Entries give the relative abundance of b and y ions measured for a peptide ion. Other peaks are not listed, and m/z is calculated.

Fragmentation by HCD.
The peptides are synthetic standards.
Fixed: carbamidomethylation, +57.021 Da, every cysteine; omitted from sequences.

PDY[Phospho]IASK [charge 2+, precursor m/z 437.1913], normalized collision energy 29
147.113 58 y1
213.087 20 b2
234.145 31 y2
305.182 17 y3
418.266 10 y4
456.117 50 b3
569.201 37 b4
640.238 31 b5
661.296 32 y5
727.270 3 b6
776.323 100 y6

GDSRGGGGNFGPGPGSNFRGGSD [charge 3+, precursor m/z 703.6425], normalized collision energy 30
134.045 3 y1
173.056 1 b2
221.077 3 y2
335.120 1 y4
379.662 2 b9^2
416.189 3 b4
453.197 5 b10^2
481.707 9 b11^2
491.221 6 y5
497.223 75 y10^2
525.734 12 y11^2
530.232 6 b6
558.745 4 b13^2
574.260 100 y12^2
587.253 4 b7
602.771 26 y13^2
638.289 12 y6
644.275 5 b8
733.326 3 y15^2
752.332 12 y7
758.318 30 b9
790.348 10 y17^2
839.364 15 y8
887.904 1 b19^2
896.386 20 y9
905.386 16 b10
916.415 1 b20^2
944.925 1 b21^2
962.407 62 b11
993.438 54 y10
1050.460 27 y11
1116.482 15 b13
1147.513 26 y12
1204.534 8 y13

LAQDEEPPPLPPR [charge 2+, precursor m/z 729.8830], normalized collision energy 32
175.119 3 y1
185.128 4 b2
272.172 1 y2
313.187 3 b3
338.711 4 y6^2
369.224 28 y3
387.237 11 y7^2
428.214 5 b4
557.257 3 b5
579.361 7 y5
676.414 14 y6
686.299 4 b6
773.467 100 y7
902.509 12 y8
1031.552 9 y9
1090.542 3 b10
1146.579 16 y10
1274.638 2 y11

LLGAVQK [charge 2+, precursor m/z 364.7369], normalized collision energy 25
147.113 8 y1
227.175 18 b2
275.171 10 y2
308.195 3 y6^2
374.240 6 y3
445.277 3 y4
502.298 100 y5
615.382 33 y6

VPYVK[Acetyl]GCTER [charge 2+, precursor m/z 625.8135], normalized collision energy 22
175.119 6 y1
197.128 11 b2
360.192 14 b3
459.260 9 b4
527.753 24 y8^2
576.279 100 y9^2
622.261 23 y5
629.366 16 b5
792.367 23 y6
891.435 14 y7
1054.499 23 y8
1076.508 3 b9

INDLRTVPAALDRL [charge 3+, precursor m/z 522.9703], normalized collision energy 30
228.134 8 b2
288.203 8 y2
306.677 2 b5^2
343.161 3 b3
357.201 9 b6^2
378.224 65 y7^2
403.230 11 y3
406.735 3 b7^2
427.758 1 y8^2
455.261 2 b8^2
516.314 16 y4
556.333 5 y10^2
587.351 35 y5
612.346 3 b5
612.875 43 y11^2
658.388 32 y6
670.388 54 y12^2
713.394 21 b6
718.404 2 b13^2
727.410 100 y13^2
755.441 71 y7
812.462 37 b7
980.552 2 b9
1051.589 2 b10

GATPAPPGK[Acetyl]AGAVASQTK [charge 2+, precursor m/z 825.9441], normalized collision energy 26
230.114 3 b3
327.166 1 b4
398.203 7 b5
463.251 1 y4
495.256 1 b6
534.288 2 y5
578.820 1 y12^2
627.346 100 y13^2
662.865 1 y14^2
711.391 36 y15^2
761.415 2 y8
761.915 9 y16^2
819.436 1 b9
832.452 4 y9
1059.579 1 y11
1156.632 6 y12
1253.685 23 y13
1324.722 2 y14
1421.775 3 y15

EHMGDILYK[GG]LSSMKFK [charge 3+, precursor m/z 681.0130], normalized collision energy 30
147.113 38 y1
267.109 63 b2
294.181 37 y2
398.149 24 b3
422.276 11 y3
541.805 21 y8^2
570.198 20 b5
601.287 14 b9^2
623.337 47 y9^2
640.349 23 y5
679.879 16 y10^2
683.282 33 b6
727.381 100 y6
736.421 13 y11^2
796.366 42 b7
822.445 44 y13^2
840.465 98 y7
887.965 82 y14^2
959.429 30 b8
1082.603 32 y8
1245.666 20 y9

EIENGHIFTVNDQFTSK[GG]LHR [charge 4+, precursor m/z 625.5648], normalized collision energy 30
175.119 35 y1
243.134 12 b2
312.178 33 y2
377.720 11 y5^2
425.262 26 y3
428.243 20 y6^2
453.897 3 y10^3
486.920 2 y11^3
501.778 30 y7^2
565.807 22 y8^2
623.320 37 y9^2
653.006 11 y15^3
667.400 13 y4
672.013 19 y16^3
680.342 100 y10^2
685.323 3 b12^2
710.028 27 y17^3
729.876 25 y11^2
753.042 44 y18^3
754.432 42 y5
780.400 39 y12^2
790.737 5 y19^3
853.934 51 y13^2
855.480 70 y6
910.476 23 y14^2
1002.548 39 y7
1130.607 6 y8
1245.633 4 y9
1359.676 3 y10

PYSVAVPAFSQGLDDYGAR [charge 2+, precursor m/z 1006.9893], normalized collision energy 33
175.119 7 y1
246.156 1 y2
261.123 31 b2
303.178 3 y3
348.155 42 b3
447.224 16 b4
466.241 48 y4
518.261 41 b5
581.268 24 y5
617.329 7 b6
696.295 2 y6
698.828 2 y13^2
809.379 1 y7
866.400 6 y8
994.459 1 y9
1081.491 7 y10
1228.559 4 y11
1299.596 4 y12
1396.649 100 y13
1495.718 9 y14
1566.755 9 y15
1665.823 1 y16
1752.855 2 y17

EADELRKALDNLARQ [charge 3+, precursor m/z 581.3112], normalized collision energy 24
147.076 17 y1
201.087 22 b2
303.178 6 y2
316.114 6 b3
374.215 52 y3
415.230 4 y7^2
445.157 5 b4
450.749 3 y8^2
457.241 24 b8^2
487.299 25 y4
513.783 25 b9^2
514.796 6 y9^2
571.296 100 b10^2
592.847 17 y10^2
601.342 86 y5
628.318 8 b11^2
649.389 30 y11^2
684.859 7 b12^2
713.910 19 y12^2
716.369 40 y6
720.378 2 b13^2
771.423 81 y13^2
798.429 12 b14^2
806.942 15 y14^2
829.453 17 y7
842.437 3 b7
900.490 6 y8
1026.558 2 b9

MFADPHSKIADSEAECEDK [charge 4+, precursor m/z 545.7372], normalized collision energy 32
147.113 21 y1
262.140 36 y2
276.110 2 y4^2
279.116 59 b2
350.153 22 b3
376.150 8 y6^2
391.182 14 y3
465.180 37 b4
540.239 24 y14^3
543.912 3 b15^3
551.213 69 y4
572.590 88 y15^3
607.287 2 b11^2
610.932 2 y16^3
634.611 9 y17^3
680.256 57 y5
683.634 14 y18^3
741.325 21 y13^2
751.293 100 y6
809.854 21 y14^2
858.381 22 y15^2
880.335 20 y7
967.367 24 y8
1082.394 14 y9
1153.431 11 y10